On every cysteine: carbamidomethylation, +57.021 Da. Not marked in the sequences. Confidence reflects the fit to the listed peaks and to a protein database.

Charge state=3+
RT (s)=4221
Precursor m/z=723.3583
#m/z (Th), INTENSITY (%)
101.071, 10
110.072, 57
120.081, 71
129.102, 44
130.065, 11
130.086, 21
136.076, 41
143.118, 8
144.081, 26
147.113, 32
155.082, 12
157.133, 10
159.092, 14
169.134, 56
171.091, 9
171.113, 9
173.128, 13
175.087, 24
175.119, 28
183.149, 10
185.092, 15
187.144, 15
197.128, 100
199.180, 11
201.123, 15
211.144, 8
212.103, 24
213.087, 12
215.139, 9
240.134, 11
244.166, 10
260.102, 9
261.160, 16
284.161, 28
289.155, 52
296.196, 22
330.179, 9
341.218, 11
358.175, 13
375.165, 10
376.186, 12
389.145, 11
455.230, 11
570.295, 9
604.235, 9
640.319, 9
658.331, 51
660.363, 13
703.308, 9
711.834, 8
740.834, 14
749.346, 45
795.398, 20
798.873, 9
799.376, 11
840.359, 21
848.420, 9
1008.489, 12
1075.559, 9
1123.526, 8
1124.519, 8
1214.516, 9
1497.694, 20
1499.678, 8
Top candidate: (fo)-FLSPVVPNYDNVHPNYHK, probability 80%
Labelled peaks:
  110.072 immonium H
  120.081 immonium F
  129.102 y1-H2O
  130.086 y1-NH3
  136.076 immonium Y
  147.113 y1
  169.134 internal PV-CO
  173.128 internal LS-CO
  185.092 internal SP
  197.128 internal PV
  201.123 internal LS
  212.103 internal PN
  261.160 a2
  284.161 internal SPV
  289.155 b2
  296.196 internal PVV
  358.175 b3-H2O
  375.165 internal PNY
  376.186 b3
  455.230 b4-H2O
  604.235 internal PNYDN
  658.331 y5
  703.308 internal PNYDNV
  740.834 y12-NH3^2
  749.346 y12^2
  795.398 y6
  798.873 y13^2
  799.376 y13^2+i
  848.420 y14^2
  1008.489 y8
  1123.526 y9
  1497.694 y12

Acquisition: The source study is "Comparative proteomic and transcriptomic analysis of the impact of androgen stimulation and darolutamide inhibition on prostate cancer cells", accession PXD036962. Sample origin: Homo sapiens. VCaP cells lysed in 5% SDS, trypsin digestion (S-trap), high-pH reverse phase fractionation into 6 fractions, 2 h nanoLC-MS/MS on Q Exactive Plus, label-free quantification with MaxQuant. Sample details: strain: VCaP; material: prostate cancer cell line. Proteins were subjected to digestion with trypsin. Spectra were recorded on Q Exactive Plus using HCD fragmentation.